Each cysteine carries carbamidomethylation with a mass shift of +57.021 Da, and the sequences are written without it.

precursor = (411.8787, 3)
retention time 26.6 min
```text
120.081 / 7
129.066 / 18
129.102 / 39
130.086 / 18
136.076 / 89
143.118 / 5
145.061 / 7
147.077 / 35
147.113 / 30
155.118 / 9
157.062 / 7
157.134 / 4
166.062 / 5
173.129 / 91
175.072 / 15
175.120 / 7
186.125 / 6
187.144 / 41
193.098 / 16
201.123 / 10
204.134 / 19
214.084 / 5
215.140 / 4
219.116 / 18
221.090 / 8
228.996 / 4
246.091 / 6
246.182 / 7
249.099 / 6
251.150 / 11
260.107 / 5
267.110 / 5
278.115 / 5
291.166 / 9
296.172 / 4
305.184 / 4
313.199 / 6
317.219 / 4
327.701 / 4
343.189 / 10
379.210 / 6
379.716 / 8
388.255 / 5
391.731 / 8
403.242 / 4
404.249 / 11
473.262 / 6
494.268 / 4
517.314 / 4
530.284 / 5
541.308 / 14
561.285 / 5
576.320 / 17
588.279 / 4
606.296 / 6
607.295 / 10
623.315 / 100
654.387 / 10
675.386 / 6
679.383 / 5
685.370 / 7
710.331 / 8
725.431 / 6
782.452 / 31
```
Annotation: y1 147.113; y3 291.166; y4 404.249; y5 541.308; y6 654.387; y6²⁺ 327.701; y7 725.431; y8 782.452; y8²⁺ 391.731; y9²⁺ 473.262; y11²⁺ 530.284; b2 175.072; y1-H2O 129.102; y1-NH3 130.086; b2-H2O 157.062; b3-H2O 214.084; a2 147.077; int. GGY 278.115; int. GALH 379.210; imm. Y 136.076
Ranking: {"SSGGYGALHLGSK": "98%"}
Chemical formula: C53H84N16O18
Error: -0.5 ppm
Cleavages seen: 9 of 12
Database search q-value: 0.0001
Observed mass: 1232.614 Da

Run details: The sample: organism: Metallosphaera javensis; material: whole cells; treatment: none (host monoculture). Digestion protease: trypsin. Which instrument and fragmentation? Orbitrap Exploris 480 and HCD.